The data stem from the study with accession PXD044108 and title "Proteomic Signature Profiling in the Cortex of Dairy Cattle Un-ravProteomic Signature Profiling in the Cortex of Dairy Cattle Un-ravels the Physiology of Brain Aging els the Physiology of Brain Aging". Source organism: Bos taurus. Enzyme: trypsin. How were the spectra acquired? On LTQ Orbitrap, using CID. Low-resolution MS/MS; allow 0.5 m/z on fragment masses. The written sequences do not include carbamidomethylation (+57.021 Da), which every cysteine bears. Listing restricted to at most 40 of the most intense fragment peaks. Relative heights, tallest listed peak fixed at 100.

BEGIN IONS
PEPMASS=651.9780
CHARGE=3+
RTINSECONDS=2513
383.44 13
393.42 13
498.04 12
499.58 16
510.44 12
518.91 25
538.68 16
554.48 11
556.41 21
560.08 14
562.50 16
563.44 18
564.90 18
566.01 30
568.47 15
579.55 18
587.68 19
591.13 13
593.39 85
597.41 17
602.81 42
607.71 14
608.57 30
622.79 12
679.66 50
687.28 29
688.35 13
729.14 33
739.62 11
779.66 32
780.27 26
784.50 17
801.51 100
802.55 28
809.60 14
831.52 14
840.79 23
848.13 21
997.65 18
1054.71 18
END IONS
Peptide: ASTHTVAASGGGGVNMGSHQK
Reliability: 99%
Formula: C78H128N28O29S
Precursor mass error: -0.1 ppm
Intensity explained: 61%
Bond coverage: 12 of 20
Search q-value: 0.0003
Precursor neutral mass: 1952.912 Da
Residues the ladder does not order: A1-T3, G17-H19, Q20-K21
Peak labels: 499.58 b12++ or y4 | 518.91 b13-H2O++ | 556.41 y5 | 564.90 y12++ | 566.01 y18+++ | 568.47 b14-H2O++ | 597.41 b6 | 608.57 y13++ | 679.66 y15++ | 687.28 y6 | 688.35 y6 13C | 729.14 y16++ | 739.62 b8 | 779.66 y17++ | 784.50 y7-NH3 | 801.51 y7 | 802.55 y7 13C | 831.52 b19-H2O++ | 840.79 b19++ | 848.13 y18++ | 997.65 b12 | 1054.71 b13